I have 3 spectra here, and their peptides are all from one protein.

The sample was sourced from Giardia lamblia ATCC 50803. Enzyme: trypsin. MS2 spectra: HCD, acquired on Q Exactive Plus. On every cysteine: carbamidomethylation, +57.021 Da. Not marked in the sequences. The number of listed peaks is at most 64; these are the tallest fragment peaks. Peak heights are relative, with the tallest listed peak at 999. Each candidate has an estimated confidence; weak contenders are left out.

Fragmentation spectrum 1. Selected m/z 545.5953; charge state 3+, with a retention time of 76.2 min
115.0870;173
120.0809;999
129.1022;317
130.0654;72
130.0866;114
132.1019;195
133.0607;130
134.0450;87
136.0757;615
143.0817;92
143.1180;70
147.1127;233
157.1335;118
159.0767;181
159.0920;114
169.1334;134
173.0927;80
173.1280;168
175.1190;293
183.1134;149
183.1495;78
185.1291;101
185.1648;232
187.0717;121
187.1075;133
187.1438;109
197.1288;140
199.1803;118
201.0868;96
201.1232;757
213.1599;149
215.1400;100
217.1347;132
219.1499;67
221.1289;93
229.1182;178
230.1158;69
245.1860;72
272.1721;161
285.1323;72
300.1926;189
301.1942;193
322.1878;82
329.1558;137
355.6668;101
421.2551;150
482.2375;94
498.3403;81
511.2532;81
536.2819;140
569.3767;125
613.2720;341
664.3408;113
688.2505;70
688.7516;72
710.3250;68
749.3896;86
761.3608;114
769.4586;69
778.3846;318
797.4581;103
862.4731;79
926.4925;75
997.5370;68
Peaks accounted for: 120.0809 = imm. F; 175.1190 = y1; 187.1075 = a2; 322.1878 = y2; 355.6668 = b6++; 421.2551 = y3; 536.2819 = y4; 613.2720 = b5; 664.3408 = y5; 710.3250 = b6; 761.3608 = y6-NH3; 778.3846 = y6
Hits:
* VDHFNPFNQDVFR - 0.99

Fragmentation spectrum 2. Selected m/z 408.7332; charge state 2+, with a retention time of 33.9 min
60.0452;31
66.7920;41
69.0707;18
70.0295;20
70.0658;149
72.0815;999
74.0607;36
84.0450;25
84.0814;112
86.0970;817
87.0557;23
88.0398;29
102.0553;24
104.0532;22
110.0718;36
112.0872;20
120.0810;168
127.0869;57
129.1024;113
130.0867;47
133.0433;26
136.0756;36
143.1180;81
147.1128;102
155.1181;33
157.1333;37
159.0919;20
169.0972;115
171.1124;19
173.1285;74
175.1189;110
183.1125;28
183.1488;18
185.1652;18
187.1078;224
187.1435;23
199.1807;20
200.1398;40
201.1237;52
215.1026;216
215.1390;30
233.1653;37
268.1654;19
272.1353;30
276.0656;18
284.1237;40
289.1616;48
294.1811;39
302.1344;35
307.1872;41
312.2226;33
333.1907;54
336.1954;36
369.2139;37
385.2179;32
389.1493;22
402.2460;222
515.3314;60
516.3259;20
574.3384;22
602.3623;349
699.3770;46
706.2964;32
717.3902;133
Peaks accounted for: 60.0452 = imm. S; 72.0815 = imm. V; 86.0970 = imm. L/I; 87.0557 = imm. N; 88.0398 = imm. D; 112.0872 = imm. R-NH3; 173.1285 = int SI-CO; 175.1189 = y1; 183.1125 = int SI-H2O; 187.1078 = a2; 201.1237 = int SI; 215.1026 = b2; 272.1353 = y2-NH3; 284.1237 = b3-H2O; 289.1616 = y2; 302.1344 = b3; 385.2179 = y3-NH3; 402.2460 = y3; 515.3314 = y4; 602.3623 = y5; 699.3770 = y6-H2O; 717.3902 = y6
Hits:
* VDSILNR - 0.99

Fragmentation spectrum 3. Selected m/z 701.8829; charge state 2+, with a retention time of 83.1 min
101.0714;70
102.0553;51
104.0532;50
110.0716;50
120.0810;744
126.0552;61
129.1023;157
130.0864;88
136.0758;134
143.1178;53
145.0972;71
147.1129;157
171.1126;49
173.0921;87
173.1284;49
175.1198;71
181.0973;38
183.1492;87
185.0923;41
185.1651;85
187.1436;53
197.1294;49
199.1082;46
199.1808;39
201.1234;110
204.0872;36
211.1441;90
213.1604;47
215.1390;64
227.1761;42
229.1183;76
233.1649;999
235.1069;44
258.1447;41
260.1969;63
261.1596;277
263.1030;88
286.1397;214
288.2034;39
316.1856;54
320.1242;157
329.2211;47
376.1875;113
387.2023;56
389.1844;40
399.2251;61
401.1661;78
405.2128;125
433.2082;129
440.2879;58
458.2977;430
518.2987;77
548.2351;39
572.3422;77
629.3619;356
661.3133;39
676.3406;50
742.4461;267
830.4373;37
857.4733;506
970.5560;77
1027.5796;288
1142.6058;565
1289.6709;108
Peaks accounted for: 120.0810 = imm. F; 129.1023 = y1-H2O; 130.0864 = y1-NH3; 143.1178 = int GL-CO; 147.1129 = y1; 171.1126 = int GL; 181.0973 = int PT-H2O; 187.1436 = int TI-CO; 197.1294 = int TI-H2O; 199.1082 = int PT; 201.1234 = int LD-CO; 215.1390 = int TI; 229.1183 = int LD; 233.1649 = a2; 235.1069 = int FD-CO; 260.1969 = y2; 261.1596 = b2; 263.1030 = int FD; 286.1397 = int DGL; 320.1242 = int FDG; 376.1875 = b3; 399.2251 = int GLDL; 401.1661 = int DGLD; 405.2128 = a4; 433.2082 = b4; 440.2879 = y4-H2O; 458.2977 = y4; 572.3422 = y5; 629.3619 = y6; 661.3133 = b6; 742.4461 = y7; 857.4733 = y8; 970.5560 = y9; 1027.5796 = y10; 1142.6058 = y11; 1289.6709 = y12
Hits:
* IFDGLDLGNPTIK - 0.99

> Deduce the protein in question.
Serine peptidase (GL50803_0015871, A8B8G6, Giardia intestinalis).

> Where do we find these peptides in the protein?
VDHFNPFNQDVFR (33-45), IFDGLDLGNPTIK (368-380), VDSILNR (461-467).

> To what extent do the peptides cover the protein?
Out of 469 residues, 33; that is 7%.